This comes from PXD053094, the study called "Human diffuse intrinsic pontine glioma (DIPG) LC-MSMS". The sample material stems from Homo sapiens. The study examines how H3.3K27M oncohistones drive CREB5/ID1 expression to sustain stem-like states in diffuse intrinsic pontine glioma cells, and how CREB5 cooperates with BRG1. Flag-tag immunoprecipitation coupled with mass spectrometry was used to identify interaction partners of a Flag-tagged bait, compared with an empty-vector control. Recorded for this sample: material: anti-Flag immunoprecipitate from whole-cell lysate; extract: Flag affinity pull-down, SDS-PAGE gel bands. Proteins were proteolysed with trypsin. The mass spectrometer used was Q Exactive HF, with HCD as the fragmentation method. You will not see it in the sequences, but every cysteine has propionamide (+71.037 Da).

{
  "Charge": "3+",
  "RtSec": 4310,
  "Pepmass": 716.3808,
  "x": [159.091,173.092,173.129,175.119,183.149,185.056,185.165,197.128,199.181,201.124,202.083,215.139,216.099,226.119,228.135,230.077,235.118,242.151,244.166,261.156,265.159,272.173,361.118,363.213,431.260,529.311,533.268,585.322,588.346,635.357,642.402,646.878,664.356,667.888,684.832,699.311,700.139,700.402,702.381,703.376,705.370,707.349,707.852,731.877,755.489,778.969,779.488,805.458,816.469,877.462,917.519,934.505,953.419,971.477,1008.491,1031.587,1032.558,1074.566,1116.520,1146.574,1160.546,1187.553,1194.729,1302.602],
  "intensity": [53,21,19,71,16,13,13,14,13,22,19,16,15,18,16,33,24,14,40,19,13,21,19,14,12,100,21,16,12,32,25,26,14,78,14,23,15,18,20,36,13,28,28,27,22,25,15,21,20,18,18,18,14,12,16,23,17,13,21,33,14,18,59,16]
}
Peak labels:
- y1, 175.12
- a2, 202.08
- b2, 230.08
- y5++, 265.16
- b3, 361.12
- int PHK, 363.21
- y5, 529.31
- y6, 642.40
- y7, 755.49
- y14++, 778.97
- b17-H2O++, 934.51
- b8, 953.42
- y11, 1194.73
First choice: NDMTEPHKPLTQLLPGISR 0.90
Modifications: none; Chemical formula: C93H155N27O29S; Calculated mass: 2146.1205 Da; Precursor mass error: +0.0 ppm; Intensity explained: 29%; From protein: Mitogen-activated protein kinase 6 (MAPK6, Q16659); Precursor neutral mass: 2146.121 Da